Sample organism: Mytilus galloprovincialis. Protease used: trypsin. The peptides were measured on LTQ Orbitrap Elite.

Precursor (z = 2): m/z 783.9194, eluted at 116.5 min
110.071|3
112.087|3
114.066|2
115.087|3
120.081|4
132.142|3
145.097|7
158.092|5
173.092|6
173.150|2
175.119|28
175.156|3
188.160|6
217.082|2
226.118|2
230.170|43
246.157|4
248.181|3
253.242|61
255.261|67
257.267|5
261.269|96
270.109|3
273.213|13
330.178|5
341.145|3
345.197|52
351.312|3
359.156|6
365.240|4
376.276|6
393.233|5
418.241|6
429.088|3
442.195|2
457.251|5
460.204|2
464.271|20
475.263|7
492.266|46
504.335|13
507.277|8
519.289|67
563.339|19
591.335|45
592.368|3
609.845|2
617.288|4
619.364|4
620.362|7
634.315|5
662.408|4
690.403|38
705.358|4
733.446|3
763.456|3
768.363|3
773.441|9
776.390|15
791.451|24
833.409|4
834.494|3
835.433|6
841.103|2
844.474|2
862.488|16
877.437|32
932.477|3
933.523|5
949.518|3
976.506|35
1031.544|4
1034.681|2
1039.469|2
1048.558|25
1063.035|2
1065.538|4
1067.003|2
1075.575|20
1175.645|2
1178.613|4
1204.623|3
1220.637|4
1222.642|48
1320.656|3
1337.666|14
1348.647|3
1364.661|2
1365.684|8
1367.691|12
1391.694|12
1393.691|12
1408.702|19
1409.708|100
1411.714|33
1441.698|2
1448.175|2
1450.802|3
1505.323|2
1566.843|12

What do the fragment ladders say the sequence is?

A neutral mass of 1565.824 Da follows from the precursor at m/z 783.9194 with charge 2+.

The y ladder begins at 19.018 (water plus a proton) and is read from the C-terminus:
y1 175.119: +156.101 = R
y2 246.157: +71.038 = A
y4 418.241: +172.084 = a gap consistent with A + T
y5 519.289: +101.048 = T
y6 634.315: +115.026 = D
y7 705.358: +71.043 = A
y8 776.390: +71.032 = A
y9 877.437: +101.047 = T
y10 976.506: +99.069 = V
y11 1075.575: +99.069 = V
y12 1222.642: +147.067 = F
Last y ion to MH+: 344.19 = D with the terminal +229.16

Reading from the N-terminal end, the b series starts at a proton (1.007):
b1 345.197: +344.190 = D with the terminal +229.16
b2 492.266: +147.069 = F
b3 591.335: +99.069 = V
b4 690.403: +99.068 = V
b5 791.451: +101.048 = T
b6 862.488: +71.037 = A
b7 933.523: +71.035 = A
b8 1048.558: +115.035 = D
b10 1220.637: +172.079 = a gap consistent with A + T
Final b -> MH+ less water: 328.18 = a stretch that the mass alone does not identify

From b 1220.637, y 418.241 and the neutral mass: 71.04 = A
From b 1220.637, y 246.157 and the neutral mass: 101.04 = T

The peptide in the match is (tmt)-DFVVTAADTATAR, at 1565.825 Da by calculation.

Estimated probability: 99%
Explained peaks:
175.119	y1
246.157	y2
418.241	y4
519.289	y5
634.315	y6
705.358	y7
776.390	y8
877.437	y9
976.506	y10
1075.575	y11
1222.642	y12
345.197	b1
492.266	b2
591.335	b3
690.403	b4
791.451	b5
862.488	b6
933.523	b7
1048.558	b8
1220.637	b10
158.092	y1-NH3
330.178	y3-NH3
617.288	y6-NH3
1204.623	y12-H2O
773.441	b5-H2O
844.474	b6-H2O
464.271	a2
563.339	a3
662.408	a4
763.456	a5
834.494	a6
1566.843	parent
145.097	int(TA-CO)
173.092	int(TA)
217.082	int(DT)
359.156	int(TAAD)
112.087	Imm-R-NH3
120.081	Imm-F
230.170	whole tag